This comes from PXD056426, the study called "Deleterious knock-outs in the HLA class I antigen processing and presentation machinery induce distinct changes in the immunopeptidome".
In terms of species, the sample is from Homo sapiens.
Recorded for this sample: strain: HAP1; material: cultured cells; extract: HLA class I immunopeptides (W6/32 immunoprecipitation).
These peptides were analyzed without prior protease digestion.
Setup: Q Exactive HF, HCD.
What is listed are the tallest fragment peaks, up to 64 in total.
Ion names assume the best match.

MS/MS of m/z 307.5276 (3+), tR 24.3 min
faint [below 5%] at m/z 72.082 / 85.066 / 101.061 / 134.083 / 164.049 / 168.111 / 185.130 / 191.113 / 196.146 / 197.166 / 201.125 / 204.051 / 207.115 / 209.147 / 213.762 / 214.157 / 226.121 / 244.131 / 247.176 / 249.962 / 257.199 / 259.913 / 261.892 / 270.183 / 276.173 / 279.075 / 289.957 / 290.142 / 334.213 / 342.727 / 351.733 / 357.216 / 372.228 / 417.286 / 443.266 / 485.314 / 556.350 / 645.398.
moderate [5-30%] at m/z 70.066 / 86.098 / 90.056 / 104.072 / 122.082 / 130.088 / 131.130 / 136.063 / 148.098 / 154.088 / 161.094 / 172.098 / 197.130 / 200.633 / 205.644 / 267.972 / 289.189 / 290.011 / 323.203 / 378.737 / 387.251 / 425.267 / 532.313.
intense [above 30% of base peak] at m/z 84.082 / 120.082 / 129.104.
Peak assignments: Imm-F 120.082, Imm-K-NH3 84.082, Imm-L/I 86.098, y3 289.189, y4-NH3++ 200.633, y1 90.056, y6++ 323.203, y5 532.313, int(LDK) 357.216, y6 645.398, b4-NH3++ 244.131, y4++ 209.147, y4 417.286, b2 276.173, int(DKAK) 443.266, b3-NH3 372.228, y2-NH3 201.125
First choice: KFLDKAKA [near certain, 99%]
Molecular formula: C43H73N11O11 | Calculated monoisotopic mass: 919.5491 Da | Error: +12.9 ppm | Intensity explained: 42% | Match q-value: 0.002 | Taxon: Homo sapiens | Precursor neutral mass: 919.561 Da | Stretches of unproven order: K1-F2, A6-K7